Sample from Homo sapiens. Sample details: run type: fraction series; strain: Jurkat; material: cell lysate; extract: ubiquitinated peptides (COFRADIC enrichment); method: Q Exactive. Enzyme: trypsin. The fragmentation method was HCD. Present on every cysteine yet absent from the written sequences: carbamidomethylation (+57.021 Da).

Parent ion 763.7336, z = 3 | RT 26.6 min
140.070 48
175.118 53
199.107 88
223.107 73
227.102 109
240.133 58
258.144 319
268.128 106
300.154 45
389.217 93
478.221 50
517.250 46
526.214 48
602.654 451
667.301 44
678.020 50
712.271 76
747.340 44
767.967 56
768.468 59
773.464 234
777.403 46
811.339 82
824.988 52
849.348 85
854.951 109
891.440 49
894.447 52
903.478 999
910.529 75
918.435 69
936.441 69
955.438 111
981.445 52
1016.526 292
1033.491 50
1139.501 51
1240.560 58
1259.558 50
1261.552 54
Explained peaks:
175.118,y1
199.107,internal PE-CO
227.102,internal PE
240.133,b2-H2O
258.144,b2
526.214,internal PPSED
678.020,y19^3
773.464,y7
854.951,y16^2
903.478,y17^2
910.529,y8
1016.526,y19^2
Possible sequences:
#1 (+42.01)-SKPEPPSEDLGSLHPGALLFR, 90%
Chemical formula: C103H161N27O32
Calculated monoisotopic mass: 2288.1801 Da
Matched intensity: 53%
Backbone bonds with an ion: 6 of 20
Protein match: Arf-GAP with coiled-coil, ANK repeat and PH domain-containing protein 1 (ACAP1, Q15027)
Taxon: Homo sapiens
Order not fixed by the main ion series: S1-K2, P3-E4, P6-L13, P15-F20